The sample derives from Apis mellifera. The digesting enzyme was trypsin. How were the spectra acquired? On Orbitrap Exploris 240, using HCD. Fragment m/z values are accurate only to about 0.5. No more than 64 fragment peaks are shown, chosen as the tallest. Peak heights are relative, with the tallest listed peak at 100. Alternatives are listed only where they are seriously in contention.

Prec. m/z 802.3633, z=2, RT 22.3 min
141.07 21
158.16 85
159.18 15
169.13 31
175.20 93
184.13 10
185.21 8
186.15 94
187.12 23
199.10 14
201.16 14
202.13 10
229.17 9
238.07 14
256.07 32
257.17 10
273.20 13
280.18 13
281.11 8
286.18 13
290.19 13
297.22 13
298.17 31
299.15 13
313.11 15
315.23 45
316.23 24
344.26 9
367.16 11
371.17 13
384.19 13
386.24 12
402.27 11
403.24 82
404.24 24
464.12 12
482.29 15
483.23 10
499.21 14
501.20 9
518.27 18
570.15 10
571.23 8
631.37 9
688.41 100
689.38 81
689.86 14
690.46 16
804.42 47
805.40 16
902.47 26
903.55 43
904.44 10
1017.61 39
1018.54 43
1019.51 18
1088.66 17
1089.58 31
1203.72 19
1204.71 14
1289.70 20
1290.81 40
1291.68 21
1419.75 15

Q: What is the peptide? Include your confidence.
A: NAESNADVDGLDLDR
Conf.: 0.99

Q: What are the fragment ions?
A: 688.41 (y6), 186.15 (b2), 175.20 (y1), 158.16 (a2), 403.24 (y3), 315.23 (b3), 1017.61 (y9), 298.17 (b3-NH3), 169.13 (b2-NH3), 902.47 (y8), 404.24 (y3 isotope), 1289.70 (y12), 518.27 (y4), 1088.66 (y10), 499.21 (b5-NH3), 384.19 (b4-H2O), 290.19 (y2), 273.20 (y2-NH3), 297.22 (b3-H2O), 386.24 (y3-NH3), 402.27 (b4), 631.37 (y5)

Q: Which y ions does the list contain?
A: y1, y2, y3, y4, y5, y6, y8, y9, y10 and y12.

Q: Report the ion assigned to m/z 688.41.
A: The signal at m/z 688.41 is annotated y6: the last 6 residues (GLDLDR), charge 1+.

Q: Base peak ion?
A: The peak at m/z 688.41 belongs to y6, i.e. the last 6 residues (GLDLDR), charge 1+.

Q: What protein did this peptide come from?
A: Large ribosomal subunit protein uL22 (413470, A0A7M7TFH1), residues 97 to 111.